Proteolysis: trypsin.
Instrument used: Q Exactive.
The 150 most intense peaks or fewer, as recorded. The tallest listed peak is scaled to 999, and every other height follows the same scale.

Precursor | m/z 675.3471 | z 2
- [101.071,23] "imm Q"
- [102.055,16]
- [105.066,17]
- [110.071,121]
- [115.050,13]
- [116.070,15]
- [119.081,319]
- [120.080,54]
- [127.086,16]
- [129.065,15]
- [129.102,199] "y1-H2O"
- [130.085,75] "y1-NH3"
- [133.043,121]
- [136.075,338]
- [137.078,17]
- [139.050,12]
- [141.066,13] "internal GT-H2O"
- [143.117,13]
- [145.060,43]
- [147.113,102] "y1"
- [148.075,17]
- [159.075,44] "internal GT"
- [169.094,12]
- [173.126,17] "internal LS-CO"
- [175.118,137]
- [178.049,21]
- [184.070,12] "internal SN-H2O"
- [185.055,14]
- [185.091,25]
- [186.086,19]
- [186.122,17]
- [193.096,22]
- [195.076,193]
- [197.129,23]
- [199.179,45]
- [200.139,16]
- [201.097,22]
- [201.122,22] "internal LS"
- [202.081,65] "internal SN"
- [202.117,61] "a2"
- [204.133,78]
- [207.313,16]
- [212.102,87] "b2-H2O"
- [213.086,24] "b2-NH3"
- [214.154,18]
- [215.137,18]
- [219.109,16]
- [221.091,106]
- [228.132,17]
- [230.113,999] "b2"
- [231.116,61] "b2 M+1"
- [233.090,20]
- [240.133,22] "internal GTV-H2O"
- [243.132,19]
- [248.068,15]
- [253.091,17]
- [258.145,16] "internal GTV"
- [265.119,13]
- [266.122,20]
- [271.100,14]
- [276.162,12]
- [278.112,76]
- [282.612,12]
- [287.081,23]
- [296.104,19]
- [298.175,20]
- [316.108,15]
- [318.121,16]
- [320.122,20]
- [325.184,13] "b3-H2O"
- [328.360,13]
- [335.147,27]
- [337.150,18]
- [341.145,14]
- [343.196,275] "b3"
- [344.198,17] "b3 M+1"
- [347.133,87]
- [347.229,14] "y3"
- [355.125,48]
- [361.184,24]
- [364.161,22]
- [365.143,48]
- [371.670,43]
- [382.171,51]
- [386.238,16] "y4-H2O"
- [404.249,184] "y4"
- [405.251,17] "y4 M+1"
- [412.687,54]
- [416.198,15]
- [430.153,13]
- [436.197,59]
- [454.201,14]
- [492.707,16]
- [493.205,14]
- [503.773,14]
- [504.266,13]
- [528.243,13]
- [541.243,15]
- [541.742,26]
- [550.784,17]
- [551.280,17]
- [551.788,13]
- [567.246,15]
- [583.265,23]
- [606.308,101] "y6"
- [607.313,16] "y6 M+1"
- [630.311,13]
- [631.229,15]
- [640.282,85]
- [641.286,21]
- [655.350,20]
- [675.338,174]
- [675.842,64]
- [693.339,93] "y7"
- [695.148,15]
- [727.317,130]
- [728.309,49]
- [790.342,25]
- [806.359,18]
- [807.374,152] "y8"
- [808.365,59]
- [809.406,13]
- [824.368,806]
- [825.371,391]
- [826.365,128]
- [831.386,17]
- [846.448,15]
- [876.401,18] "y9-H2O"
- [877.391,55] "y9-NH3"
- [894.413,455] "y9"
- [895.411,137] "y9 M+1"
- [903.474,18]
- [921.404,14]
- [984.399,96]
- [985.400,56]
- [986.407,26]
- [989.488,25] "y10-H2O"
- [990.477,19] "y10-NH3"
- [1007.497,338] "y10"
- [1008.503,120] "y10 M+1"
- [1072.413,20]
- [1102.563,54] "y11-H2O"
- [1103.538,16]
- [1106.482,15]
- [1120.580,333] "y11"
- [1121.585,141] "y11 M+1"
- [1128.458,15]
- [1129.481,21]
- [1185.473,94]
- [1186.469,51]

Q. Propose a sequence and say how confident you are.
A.
1) TQLLSNSSDGTVK, 99%

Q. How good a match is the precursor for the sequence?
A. The mass error is -2.8 ppm, as the calculated m/z is 675.3490.